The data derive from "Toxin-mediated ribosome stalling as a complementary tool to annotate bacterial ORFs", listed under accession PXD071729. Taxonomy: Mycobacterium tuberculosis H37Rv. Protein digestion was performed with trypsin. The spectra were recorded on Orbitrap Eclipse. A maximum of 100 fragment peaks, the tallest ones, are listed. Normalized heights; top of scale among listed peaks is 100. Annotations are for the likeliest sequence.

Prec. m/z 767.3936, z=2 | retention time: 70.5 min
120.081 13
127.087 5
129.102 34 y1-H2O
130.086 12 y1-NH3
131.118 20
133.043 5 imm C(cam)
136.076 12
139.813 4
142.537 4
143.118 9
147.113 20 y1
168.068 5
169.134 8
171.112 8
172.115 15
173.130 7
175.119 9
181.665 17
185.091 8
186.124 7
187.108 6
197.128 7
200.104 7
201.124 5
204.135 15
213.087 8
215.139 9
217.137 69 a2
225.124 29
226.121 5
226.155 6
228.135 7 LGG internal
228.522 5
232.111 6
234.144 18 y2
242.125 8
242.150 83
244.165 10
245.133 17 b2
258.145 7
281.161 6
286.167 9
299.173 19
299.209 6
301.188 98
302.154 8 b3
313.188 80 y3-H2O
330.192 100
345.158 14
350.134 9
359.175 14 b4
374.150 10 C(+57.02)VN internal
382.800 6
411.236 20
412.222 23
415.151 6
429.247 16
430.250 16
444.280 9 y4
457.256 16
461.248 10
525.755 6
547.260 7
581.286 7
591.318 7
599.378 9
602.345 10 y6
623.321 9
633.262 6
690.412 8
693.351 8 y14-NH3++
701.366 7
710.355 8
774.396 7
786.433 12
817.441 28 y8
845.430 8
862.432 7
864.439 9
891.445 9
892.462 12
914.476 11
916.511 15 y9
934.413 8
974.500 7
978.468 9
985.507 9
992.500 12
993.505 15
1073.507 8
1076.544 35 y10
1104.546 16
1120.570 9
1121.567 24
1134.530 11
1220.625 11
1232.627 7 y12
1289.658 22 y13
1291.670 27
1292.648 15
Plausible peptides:
#1 MLGGVC(+57.02)VNTGTIPSK - high, 99%
PTMs: carbamidomethylation on C6
Elemental formula: C64H112N18O21S2
Calculated mass: 1532.7691 Da
Error: +2.3 ppm
Matched intensity: 29%
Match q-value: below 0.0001
Source protein: Probable soluble pyridine nucleotide transhydrogenase (sthA, P9WHH5)
Species: Mycobacterium tuberculosis
Looks chimeric with: IQAVQTSDFIQPGK, 2+, precursor 766.41. Ions: 204.135 (y2); 242.150 (b2); 301.188 (y3); 429.247 (y4); 992.500 (y9); 1120.570 (y10)